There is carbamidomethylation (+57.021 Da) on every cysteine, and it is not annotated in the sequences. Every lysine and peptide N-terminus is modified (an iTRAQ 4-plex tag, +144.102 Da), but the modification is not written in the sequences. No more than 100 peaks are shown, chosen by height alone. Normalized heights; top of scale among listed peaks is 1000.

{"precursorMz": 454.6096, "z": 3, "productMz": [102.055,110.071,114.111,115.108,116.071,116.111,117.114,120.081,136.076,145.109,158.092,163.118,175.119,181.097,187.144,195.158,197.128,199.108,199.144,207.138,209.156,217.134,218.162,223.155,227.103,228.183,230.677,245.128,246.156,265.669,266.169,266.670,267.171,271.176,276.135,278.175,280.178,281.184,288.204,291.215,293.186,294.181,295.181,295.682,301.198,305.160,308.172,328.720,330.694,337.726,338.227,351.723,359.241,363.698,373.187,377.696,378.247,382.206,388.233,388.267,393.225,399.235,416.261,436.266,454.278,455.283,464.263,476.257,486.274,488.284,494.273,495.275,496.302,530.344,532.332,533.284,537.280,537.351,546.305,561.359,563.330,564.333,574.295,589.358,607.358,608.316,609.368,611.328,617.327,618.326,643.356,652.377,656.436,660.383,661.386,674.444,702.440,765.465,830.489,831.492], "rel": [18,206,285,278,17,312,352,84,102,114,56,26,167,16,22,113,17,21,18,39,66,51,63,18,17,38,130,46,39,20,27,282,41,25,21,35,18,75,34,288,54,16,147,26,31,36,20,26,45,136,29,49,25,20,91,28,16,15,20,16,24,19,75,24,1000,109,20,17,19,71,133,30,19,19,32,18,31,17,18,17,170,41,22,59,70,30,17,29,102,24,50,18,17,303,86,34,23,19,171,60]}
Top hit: KN(+0.98)GIPFQLR
Probability: 0.99
Theoretical neutral mass: 1360.8071 Da | Precursor mass error: -0.1 ppm | Explained intensity: 48% | Bond coverage: 8 of 8 | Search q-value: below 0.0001 | Precursor neutral mass: 1360.807 Da | Order not fixed by the main ion series: none
Labelled peaks: 114.111 (reporter ion) | 115.108 (reporter ion) | 116.111 (reporter ion) | 117.114 (reporter ion) | 120.081 (F immonium) | 145.109 (cleaved tag) | 158.092 (y1-NH3+) | 175.119 (y1+) | 209.156 (b1++) | 266.670 (b2++) | 267.171 (b2++ iso1) | 271.176 (y2-NH3+) | 288.204 (y2+) | 295.181 (b3++) | 295.682 (b3++ iso1) | 330.694 (y5++) | 351.723 (b4++) | 373.187 (internal PFQ) | 399.235 (y3-NH3+) | 416.261 (y3+) | 486.274 (internal IPFQ) | 532.332 (b2+) | 546.305 (y4-NH3+) | 561.359 (a3+) | 563.330 (y4+) | 564.333 (y4+ iso1) | 589.358 (b3+) | 643.356 (y5-NH3+) | 660.383 (y5+) | 661.386 (y5+ iso1) | 674.444 (a4+) | 702.440 (b4+) | 830.489 (y7+) | 831.492 (y7+ iso1)

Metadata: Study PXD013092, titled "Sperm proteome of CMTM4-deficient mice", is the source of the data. Sample organism: Mus musculus. Sample details: material: sperm; itraq mix: Cmtm4 knockout and wild type. The proteins were cleaved with trypsin. The mass spectrometer used for acquisition was Q Exactive.